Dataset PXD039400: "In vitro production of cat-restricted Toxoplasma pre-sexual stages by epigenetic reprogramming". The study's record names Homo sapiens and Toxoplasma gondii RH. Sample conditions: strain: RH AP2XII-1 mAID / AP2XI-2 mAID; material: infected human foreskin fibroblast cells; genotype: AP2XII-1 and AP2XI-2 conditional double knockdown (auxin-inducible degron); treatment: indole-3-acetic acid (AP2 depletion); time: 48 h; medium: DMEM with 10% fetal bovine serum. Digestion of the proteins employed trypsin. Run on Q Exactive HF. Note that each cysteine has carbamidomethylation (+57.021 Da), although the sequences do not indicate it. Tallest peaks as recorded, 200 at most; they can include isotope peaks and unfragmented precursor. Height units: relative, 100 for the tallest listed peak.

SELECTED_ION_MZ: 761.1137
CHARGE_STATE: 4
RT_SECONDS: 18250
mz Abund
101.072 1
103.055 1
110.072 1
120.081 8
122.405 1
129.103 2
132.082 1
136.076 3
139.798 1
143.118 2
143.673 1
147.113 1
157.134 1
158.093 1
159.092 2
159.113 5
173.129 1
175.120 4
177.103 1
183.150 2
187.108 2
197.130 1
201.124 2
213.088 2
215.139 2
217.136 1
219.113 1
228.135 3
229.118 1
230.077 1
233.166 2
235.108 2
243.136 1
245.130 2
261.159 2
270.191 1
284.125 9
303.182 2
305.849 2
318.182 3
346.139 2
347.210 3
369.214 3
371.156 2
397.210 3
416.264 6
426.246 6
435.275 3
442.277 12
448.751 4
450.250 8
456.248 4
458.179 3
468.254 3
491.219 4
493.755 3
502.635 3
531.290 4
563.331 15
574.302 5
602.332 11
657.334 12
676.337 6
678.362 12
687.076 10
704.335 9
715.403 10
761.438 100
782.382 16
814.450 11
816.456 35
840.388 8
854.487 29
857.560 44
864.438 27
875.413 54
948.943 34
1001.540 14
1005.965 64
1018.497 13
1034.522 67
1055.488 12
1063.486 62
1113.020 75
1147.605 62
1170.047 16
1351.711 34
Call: SVFSPDAIVDNFADRPCQSAWDLFQR (99%)
PTMs: only the fixed ones
Elemental formula: C135H197N37O42S
Monoisotopic mass: 3040.4138 Da
Explained intensity: 43%
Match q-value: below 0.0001
Protein: Long-chain fatty acid CoA ligase, putative (BN1205_103635, V4YTZ2)
Precursor neutral mass: 3040.426 Da
Order taken from the database: S1-V2, F3-A7, A13-D14, R15-A20
Interpreted peaks: 101.072: Imm-Q | 120.081: Imm-F | 158.093: y1-NH3 | 159.092: Imm-W | 159.113: a2 | 175.120: y1 | 187.108: b2 | 201.124: internal-DL-CO | 213.088: internal-PD | 219.113: internal-FA | 229.118: internal-DL | 230.077: internal-DN | 233.166: internal-LF-CO | 235.108: internal-FS | 261.159: internal-LF | 284.125: internal-PDA | 303.182: y2 | 371.156: internal-SPDA | 397.210: internal-PDAI | 450.250: y3 | 563.331: y4 | 676.337: a7 | 678.362: y5 | 704.335: b7 | 782.382: y12^2+ | 864.438: y6 | 875.413: y14^2+ | 948.943: y15^2+ | 1005.965: y16^2+ | 1063.486: y17^2+ | 1113.020: y18^2+